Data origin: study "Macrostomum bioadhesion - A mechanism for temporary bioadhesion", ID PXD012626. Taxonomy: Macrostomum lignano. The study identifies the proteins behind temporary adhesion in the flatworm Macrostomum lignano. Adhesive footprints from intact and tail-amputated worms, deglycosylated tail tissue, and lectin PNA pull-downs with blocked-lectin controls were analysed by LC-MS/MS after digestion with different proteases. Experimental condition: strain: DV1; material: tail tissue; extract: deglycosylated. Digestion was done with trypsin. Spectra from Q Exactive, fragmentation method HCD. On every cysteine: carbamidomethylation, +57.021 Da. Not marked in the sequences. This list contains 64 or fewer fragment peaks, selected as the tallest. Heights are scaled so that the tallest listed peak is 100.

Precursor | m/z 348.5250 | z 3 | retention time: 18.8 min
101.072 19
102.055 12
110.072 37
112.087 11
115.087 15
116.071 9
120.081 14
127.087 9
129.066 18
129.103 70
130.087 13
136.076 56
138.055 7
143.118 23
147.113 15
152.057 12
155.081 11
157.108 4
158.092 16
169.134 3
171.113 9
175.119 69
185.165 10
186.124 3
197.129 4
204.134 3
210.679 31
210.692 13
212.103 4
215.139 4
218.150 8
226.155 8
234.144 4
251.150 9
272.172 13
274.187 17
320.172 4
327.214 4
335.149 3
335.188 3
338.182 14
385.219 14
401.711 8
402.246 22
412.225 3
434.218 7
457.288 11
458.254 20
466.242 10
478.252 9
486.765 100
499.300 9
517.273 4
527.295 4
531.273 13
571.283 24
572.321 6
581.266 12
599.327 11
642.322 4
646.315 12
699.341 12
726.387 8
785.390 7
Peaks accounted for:
| m/z | ion |
|---|---|
| 101.07 | a2 |
| 102.06 | immonium E |
| 112.09 | immonium R-NH3 |
| 129.07 | b2 |
| 157.11 | y1-H2O |
| 158.09 | y1-NH3 |
| 175.12 | y1 |
| 274.19 | y2 |
| 327.21 | int(GLR) |
| 385.22 | y3-NH3 |
| 401.71 | y6^2 |
| 402.25 | y3 |
| 458.25 | y7^2 |
| 478.25 | y8-NH3^2 |
| 486.77 | y8^2 |
| 499.30 | a5 |
| 517.27 | y4 |
| 527.30 | b5 |
| 642.32 | b6 |
| 646.32 | y5 |
| 785.39 | y6-NH3 |
Proposed peptides:
1) AGLREDQVR	0.99
Mods: none; Elemental formula: C42H74N16O15; Calculated monoisotopic mass: 1042.5520 Da; Mass error: +1.2 ppm; Explained intensity: 41%; Bonds covered: 8 of 8; Taxon: Macrostomum lignano; Neutral mass: 1042.553 Da; Order taken from the database: none